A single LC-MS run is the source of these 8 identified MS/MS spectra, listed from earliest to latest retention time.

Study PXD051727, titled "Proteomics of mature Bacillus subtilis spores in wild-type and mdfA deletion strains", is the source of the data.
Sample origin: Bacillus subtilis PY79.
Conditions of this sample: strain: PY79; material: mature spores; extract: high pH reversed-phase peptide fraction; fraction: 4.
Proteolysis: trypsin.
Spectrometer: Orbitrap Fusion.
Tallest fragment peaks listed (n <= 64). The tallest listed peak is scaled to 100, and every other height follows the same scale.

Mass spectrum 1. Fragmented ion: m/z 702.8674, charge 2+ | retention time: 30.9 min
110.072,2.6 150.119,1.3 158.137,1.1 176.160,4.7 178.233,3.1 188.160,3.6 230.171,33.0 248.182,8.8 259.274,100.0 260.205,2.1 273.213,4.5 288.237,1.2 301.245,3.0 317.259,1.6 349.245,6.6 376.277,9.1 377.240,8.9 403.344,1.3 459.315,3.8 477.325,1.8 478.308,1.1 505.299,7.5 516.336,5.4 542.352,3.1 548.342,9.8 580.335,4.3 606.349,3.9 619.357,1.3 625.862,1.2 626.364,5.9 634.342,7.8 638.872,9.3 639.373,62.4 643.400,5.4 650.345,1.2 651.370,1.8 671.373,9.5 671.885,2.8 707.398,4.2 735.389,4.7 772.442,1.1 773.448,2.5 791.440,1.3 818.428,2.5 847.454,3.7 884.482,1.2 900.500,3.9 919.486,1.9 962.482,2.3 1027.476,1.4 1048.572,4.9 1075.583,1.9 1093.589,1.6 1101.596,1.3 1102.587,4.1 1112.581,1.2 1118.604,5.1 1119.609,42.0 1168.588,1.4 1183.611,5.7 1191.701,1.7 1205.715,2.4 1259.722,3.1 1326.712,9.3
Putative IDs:
1. [TMT6plex]-FQETM[Oxidation]M[Oxidation]K[TMT6plex] (0.90)
Bonds covered: 5 of 6; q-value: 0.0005; Protein's organism: Bacillus subtilis; Measured neutral mass: 1403.720 Da
Fragment annotation: 230.171 whole tag, 349.245 a(1), 376.277 y(1), 377.240 b(1), 459.315 y(2)-CH4SO, 505.299 b(2), 606.349 a(3), 634.342 b(3), 707.398 a(4), 735.389 b(4), 818.428 b(5)-CH4SO

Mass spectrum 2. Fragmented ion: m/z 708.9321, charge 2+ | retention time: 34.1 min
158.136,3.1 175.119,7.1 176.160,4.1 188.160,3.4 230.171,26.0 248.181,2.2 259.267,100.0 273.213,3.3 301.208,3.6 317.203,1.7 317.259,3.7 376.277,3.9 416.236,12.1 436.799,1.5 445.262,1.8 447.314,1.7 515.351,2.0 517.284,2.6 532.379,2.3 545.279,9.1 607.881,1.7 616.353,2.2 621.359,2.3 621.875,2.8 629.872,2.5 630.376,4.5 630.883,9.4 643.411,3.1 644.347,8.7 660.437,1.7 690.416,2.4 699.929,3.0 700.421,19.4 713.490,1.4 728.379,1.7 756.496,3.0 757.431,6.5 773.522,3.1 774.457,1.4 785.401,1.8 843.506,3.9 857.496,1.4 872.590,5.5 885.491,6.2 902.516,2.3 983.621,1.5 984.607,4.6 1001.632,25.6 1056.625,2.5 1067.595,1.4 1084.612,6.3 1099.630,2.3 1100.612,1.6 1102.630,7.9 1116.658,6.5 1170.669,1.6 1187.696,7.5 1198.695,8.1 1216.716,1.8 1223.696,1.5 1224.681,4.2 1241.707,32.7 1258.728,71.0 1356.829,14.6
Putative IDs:
1. [TMT6plex]-ADEVLQK[TMT6plex]R (0.99)
Bonds covered: 7 of 7; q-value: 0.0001; Protein's organism: Bacillus subtilis; Measured neutral mass: 1415.850 Da
Fragment annotation: 175.119 y(1), 230.171 whole tag, 273.213 a(1), 301.208 b(1), 416.236 b(2), 436.799 y(5)^2, 515.351 y(2)-NH3, 517.284 a(3), 532.379 y(2), 545.279 b(3), 616.353 a(4), 621.875 b(7)^2, 643.411 y(3)-NH3, 644.347 b(4), 660.437 y(3), 699.929 p-H2O^2, 700.421 p-NH3^2, 756.496 y(4)-NH3, 757.431 b(5), 773.522 y(4), 857.496 a(6), 872.590 y(5), 885.491 b(6), 983.621 y(6)-H2O, 984.607 y(6)-NH3, 1001.632 y(6), 1099.630 y(7)-NH3, 1116.658 y(7)

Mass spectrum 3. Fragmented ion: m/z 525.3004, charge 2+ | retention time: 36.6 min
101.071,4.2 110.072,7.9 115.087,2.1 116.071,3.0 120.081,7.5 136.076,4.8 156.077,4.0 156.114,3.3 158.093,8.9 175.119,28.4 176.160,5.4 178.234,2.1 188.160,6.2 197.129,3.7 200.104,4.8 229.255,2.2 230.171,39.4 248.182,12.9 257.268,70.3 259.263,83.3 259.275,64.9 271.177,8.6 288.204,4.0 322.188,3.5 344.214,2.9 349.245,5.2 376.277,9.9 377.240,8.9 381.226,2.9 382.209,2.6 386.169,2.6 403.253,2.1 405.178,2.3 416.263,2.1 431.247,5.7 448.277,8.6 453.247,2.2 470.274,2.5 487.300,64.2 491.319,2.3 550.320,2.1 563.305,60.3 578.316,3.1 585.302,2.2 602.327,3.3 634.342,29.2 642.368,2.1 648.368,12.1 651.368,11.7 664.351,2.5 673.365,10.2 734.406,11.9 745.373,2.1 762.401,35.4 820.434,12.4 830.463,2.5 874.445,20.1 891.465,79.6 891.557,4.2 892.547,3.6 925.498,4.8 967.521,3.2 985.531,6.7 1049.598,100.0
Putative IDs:
1. [TMT6plex]-FADAQIR (0.99)
Bonds covered: 6 of 6; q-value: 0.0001; Protein's organism: Bacillus subtilis; Measured neutral mass: 1048.586 Da
Fragment annotation: 101.071 immonium Q, 120.081 immonium F, 158.093 y(1)-NH3, 175.119 y(1), 230.171 whole tag, 271.177 y(2)-NH3, 288.204 y(2), 349.245 a(1), 377.240 b(1), 386.169 ADAQ internal, 416.263 y(3), 448.277 b(2), 470.274 y(4)-NH3, 487.300 y(4), 563.305 b(3), 585.302 y(5)-NH3, 602.327 y(5), 634.342 b(4), 673.365 y(6), 734.406 a(5), 745.373 b(5)-NH3, 762.401 b(5), 1049.598 p

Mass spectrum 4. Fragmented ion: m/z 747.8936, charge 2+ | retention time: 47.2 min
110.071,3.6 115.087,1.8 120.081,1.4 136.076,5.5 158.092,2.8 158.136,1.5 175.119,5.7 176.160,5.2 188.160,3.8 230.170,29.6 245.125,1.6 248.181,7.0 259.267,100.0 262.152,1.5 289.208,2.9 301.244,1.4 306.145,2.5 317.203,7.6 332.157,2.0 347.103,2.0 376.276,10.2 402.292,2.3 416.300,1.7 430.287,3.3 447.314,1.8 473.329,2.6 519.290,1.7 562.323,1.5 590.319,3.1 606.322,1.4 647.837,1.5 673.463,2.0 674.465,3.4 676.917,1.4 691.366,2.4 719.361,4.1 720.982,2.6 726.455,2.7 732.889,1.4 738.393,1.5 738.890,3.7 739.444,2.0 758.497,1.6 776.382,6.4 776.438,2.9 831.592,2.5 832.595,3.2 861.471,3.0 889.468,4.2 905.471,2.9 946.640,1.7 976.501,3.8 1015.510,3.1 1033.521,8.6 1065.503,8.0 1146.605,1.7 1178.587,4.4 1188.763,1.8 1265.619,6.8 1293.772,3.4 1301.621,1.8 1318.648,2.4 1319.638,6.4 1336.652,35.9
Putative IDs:
1. [TMT6plex]-SIC[Carbamidomethyl]EGLSGISSR (0.99)
Bonds covered: 11 of 11; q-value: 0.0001; Protein's organism: Bacillus subtilis; Measured neutral mass: 1493.773 Da
Fragment annotation: 158.092 y(1)-NH3, 175.119 y(1), 230.170 whole tag, 245.125 y(2)-NH3, 262.152 y(2), 289.208 a(1), 317.203 b(1), 332.157 y(3)-NH3, 347.103 C[Carbamidomethyl]EG internal, 402.292 a(2), 430.287 b(2), 519.290 y(5), 562.323 a(3), 590.319 b(3), 606.322 y(6), 691.366 a(4), 719.361 b(4), 738.890 p-H2O^2, 776.382 b(5), 861.471 a(6), 889.468 b(6), 905.471 y(9), 976.501 b(7), 1015.510 b(8)-H2O, 1033.521 b(8), 1065.503 y(10), 1146.605 b(9), 1178.587 y(11)

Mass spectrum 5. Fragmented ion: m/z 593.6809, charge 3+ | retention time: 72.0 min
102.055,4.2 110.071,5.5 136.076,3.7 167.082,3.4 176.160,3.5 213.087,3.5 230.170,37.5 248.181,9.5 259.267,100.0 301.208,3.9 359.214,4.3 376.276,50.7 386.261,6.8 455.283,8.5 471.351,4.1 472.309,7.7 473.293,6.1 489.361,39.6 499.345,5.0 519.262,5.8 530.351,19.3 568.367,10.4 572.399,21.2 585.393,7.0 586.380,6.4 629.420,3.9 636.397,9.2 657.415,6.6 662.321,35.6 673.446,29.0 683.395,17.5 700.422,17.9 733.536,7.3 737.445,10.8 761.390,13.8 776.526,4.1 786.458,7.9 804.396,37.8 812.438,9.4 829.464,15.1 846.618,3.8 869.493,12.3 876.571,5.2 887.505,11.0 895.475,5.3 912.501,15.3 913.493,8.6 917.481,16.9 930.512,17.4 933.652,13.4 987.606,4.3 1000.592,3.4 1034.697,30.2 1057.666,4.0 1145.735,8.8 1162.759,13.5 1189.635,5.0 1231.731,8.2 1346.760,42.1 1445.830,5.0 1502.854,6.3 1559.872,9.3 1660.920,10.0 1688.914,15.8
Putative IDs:
1. [Acetyl]-AK[TMT6plex]LDETLTM[Oxidation]LK[TMT6plex] (0.90)
Bonds covered: 4 of 10; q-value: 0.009; Protein's organism: Bacillus subtilis; Measured neutral mass: 1778.021 Da
Fragment annotation: 102.055 immonium E, 230.170 whole tag, 376.276 y(1), 471.351 y(2)-H2O, 489.361 y(2), 572.399 y(3)-CH4SO, 636.397 y(3), 673.446 y(4)-CH4SO, 737.445 y(4), 912.501 b(6)-NH3

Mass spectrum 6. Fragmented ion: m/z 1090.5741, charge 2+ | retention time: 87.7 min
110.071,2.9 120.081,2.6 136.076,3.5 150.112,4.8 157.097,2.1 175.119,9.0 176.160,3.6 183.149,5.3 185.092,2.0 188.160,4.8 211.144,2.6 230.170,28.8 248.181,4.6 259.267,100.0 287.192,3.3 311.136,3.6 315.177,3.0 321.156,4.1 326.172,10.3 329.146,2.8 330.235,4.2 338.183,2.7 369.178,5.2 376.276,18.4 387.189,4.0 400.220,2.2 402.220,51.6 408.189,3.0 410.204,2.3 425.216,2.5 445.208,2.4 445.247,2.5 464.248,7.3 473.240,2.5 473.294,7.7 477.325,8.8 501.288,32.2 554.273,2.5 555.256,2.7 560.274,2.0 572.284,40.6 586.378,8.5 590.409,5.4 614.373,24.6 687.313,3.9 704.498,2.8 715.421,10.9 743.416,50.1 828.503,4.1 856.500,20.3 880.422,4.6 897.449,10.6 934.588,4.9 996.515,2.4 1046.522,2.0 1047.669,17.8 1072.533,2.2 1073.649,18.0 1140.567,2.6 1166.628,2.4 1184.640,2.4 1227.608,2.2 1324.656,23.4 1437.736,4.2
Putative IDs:
1. [TMT6plex]-GDVIELPSGSVPIDFSYR (0.99)
Bonds covered: 15 of 17; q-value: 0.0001; Protein's organism: Bacillus subtilis; Measured neutral mass: 2179.134 Da
Fragment annotation: 120.081 immonium F, 136.076 immonium Y, 157.097 PS-CO internal, 175.119 y(1), 183.149 LP-CO internal, 185.092 PS internal, 211.144 LP internal, 230.170 whole tag, 287.192 b(1), 321.156 y(2)-NH3, 326.172 PID internal, 329.146 PSGS internal, 338.183 y(2), 402.220 b(2), 408.189 y(3)-NH3, 425.216 y(3), 473.240 PIDF internal, 473.294 a(3), 501.288 b(3), 554.273 y(4)-H2O, 555.256 y(4)-NH3, 560.274 PIDFS internal, 572.284 y(4), 586.378 a(4), 614.373 b(4), 687.313 y(5), 715.421 a(5), 743.416 b(5), 828.503 a(6), 856.500 b(6), 880.422 y(7)-NH3, 897.449 y(7), 996.515 y(8), 1140.567 y(10), 1166.628 b(10)-H2O, 1184.640 b(10), 1227.608 y(11), 1324.656 y(12), 1437.736 y(13)

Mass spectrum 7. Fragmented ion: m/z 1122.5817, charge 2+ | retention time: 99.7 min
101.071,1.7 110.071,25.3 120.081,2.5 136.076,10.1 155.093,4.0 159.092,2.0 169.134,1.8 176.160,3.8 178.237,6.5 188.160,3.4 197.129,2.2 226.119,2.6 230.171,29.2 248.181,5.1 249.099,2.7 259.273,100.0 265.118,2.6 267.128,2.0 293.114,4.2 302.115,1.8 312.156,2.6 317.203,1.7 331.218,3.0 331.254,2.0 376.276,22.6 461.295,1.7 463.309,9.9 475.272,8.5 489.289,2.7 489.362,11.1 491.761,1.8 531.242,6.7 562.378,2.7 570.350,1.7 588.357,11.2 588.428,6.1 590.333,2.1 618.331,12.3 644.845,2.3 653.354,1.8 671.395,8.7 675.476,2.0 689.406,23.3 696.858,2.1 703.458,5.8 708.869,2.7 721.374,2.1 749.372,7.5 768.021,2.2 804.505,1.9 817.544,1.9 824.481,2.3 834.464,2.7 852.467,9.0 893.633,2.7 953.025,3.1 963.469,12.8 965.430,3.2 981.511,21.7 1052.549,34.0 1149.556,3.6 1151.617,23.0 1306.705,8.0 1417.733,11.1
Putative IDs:
1. [TMT6plex]-TSAEMVNWYEELVSK[TMT6plex] (0.90)
Bonds covered: 8 of 14; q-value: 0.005; Protein's organism: Bacillus subtilis; Measured neutral mass: 2243.149 Da
Fragment annotation: 136.076 immonium Y, 159.092 immonium W, 230.171 whole tag, 331.218 b(1), 376.276 y(1), 461.295 a(3), 463.309 y(2), 489.289 b(3), 562.378 y(3), 590.333 a(4), 618.331 b(4), 721.374 a(5), 749.372 b(5), 804.505 y(5)

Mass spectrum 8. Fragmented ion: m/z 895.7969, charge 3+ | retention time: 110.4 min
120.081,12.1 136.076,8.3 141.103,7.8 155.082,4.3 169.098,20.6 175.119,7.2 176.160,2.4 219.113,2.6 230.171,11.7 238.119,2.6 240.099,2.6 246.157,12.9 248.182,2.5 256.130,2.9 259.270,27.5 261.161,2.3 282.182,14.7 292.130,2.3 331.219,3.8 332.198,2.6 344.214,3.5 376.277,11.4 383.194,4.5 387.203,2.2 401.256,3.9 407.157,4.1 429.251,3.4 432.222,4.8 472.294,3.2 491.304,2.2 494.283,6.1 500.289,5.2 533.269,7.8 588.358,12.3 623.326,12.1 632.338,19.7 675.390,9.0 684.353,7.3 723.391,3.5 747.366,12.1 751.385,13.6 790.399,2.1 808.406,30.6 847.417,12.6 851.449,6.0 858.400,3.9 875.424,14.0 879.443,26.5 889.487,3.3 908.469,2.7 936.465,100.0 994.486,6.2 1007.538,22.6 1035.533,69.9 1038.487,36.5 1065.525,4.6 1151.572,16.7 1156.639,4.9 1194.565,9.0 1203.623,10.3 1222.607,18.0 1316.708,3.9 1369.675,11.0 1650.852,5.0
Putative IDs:
1. [TMT6plex]-TYEQGAGVPALFAIYQDVTGEAR (0.99)
Bonds covered: 20 of 22; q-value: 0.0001; Protein's organism: Bacillus subtilis; Measured neutral mass: 2684.369 Da
Fragment annotation: 120.081 immonium F, 136.076 immonium Y, 141.103 PA-CO internal, 169.098 PA internal, 175.119 y(1), 219.113 FA internal, 230.171 whole tag, 246.157 y(2), 261.161 LF internal, 282.182 PAL internal, 292.130 YQ internal, 331.219 b(1), 332.198 ALF internal, 407.157 YQD internal, 429.251 PALF internal, 432.222 y(4), 494.283 b(2), 500.289 PALFA internal, 533.269 y(5), 623.326 b(3), 632.338 y(6), 723.391 a(4), 747.366 y(7), 751.385 b(4), 790.399 b(5)-H2O, 808.406 b(5), 851.449 a(6), 858.400 y(8)-NH3, 875.424 y(8), 879.443 b(6), 908.469 a(7), 936.465 b(7), 1007.538 a(8), 1035.533 b(8), 1038.487 y(9), 1151.572 y(10), 1203.623 b(10), 1222.607 y(11), 1316.708 b(11), 1369.675 y(12), 1650.852 y(15)